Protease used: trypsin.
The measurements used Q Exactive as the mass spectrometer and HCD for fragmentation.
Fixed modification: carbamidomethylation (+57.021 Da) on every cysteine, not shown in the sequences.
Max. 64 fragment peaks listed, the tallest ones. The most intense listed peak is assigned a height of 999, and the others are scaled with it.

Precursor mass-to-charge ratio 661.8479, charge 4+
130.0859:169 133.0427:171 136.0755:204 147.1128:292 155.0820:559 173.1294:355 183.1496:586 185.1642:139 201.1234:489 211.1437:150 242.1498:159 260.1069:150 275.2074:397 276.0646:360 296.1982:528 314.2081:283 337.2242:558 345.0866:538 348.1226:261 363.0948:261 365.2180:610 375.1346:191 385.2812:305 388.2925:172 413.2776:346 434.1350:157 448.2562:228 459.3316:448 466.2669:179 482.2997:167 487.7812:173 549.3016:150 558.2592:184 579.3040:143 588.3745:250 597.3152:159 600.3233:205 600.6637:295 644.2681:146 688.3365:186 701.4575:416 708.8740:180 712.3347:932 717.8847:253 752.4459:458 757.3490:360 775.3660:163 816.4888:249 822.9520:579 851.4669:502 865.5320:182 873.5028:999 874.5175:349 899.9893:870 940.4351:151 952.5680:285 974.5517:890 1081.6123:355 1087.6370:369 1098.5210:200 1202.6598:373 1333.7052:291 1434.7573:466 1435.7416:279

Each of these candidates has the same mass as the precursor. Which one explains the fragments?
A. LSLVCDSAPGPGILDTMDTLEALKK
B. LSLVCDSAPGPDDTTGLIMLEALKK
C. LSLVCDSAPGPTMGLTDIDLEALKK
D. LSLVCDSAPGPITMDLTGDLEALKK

D - LSLVCDSAPGPITMDLTGDLEALKK.

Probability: 99%
Fragment ions: 873.5028 is y(8), 974.5517 is y(9), 899.9893 is y(17)++, 365.2180 is int PGPI, 183.1496 is int PI-CO, 822.9520 is y(15)++, 155.0820 is int PG, 345.0866 is int CDS-H2O, 296.1982 is b(3)-H2O, 851.4669 is y(16)++, 201.1234 is b(2), 1434.7573 is y(13), 459.3316 is y(4), 701.4575 is y(6), 275.2074 is y(2), 1202.6598 is y(11), 1087.6370 is y(10), 757.3490 is b(7)-H2O, 276.0646 is int CD, 173.1294 is a(2), 413.2776 is b(4), 385.2812 is a(4), 147.1128 is y(1), 1333.7052 is y(12), 314.2081 is b(3), 348.1226 is int TMD, 363.0948 is int CDS, 717.8847 is y(13)++, 588.3745 is y(5), 816.4888 is y(7), 600.3233 is y(17)+++, 375.1346 is int VCD, 688.3365 is b(6), 558.2592 is int PITMD, 708.8740 is y(13)-H2O++, 466.2669 is int PGPIT, 487.7812 is y(9)++, 388.2925 is y(3), 133.0427 is imm C(cam), 130.0859 is y(1)-NH3, 775.3660 is b(7), 434.1350 is int CDSA, 211.1437 is int PI, 260.1069 is int VC
Looks chimeric with: AAVESLGFILFR (2+, m/z 661.88): 242.1498 is b(3), 752.4459 is y(6), 865.5320 is y(7), 952.5680 is y(8), 1081.6123 is y(9)